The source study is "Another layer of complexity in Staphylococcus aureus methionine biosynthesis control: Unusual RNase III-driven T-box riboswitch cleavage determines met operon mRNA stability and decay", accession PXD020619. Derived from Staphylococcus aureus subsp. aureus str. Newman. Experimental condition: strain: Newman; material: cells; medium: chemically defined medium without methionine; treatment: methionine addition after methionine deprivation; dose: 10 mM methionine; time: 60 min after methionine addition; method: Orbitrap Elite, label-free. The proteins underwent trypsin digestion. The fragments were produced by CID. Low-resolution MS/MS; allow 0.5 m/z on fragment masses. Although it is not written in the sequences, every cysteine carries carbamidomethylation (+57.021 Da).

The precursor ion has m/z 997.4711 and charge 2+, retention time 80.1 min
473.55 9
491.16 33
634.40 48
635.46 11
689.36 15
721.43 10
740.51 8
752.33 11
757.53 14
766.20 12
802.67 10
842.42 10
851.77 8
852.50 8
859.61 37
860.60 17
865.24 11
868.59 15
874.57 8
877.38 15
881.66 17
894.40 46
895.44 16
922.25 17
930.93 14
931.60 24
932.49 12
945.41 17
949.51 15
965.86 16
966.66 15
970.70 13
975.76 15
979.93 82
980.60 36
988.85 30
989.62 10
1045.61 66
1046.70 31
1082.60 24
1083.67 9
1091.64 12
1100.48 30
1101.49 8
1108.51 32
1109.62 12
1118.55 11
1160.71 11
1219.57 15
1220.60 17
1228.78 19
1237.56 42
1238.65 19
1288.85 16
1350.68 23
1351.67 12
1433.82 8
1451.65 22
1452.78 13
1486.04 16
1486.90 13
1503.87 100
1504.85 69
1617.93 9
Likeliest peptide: LTSIQTLEDVKGW[Dioxidation]NEND
Conf.: 0.85
Other candidates: other 0.15
Formula: C84H132N22O34
Matched intensity: 42%
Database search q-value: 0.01
Ion assignments: 491.16 = y4; 766.20 = y6 +GW[Dioxidation]; 894.40 = y7 +K; 1108.51 = y9 +DV; 1237.56 = y10 +E; 1350.68 = y11 +L; 1451.65 = y12 +T; 757.53 = b7; 1228.78 = b11; 1503.87 = b13 +GW[Dioxidation]; 1617.93 = b14 +N; 877.38 = y7-NH3; 1219.57 = y10-H2O; 740.51 = b7-NH3; 868.59 = b8-H2O; 1082.60 = b10-H2O; 895.44 = y7 M+1; 1083.67 = b10-H2O M+1; 1109.62 = y9 M+1; 1238.65 = y10 M+1; 1351.67 = y11 M+1; 1452.78 = y12 M+1; 1504.85 = b13 M+1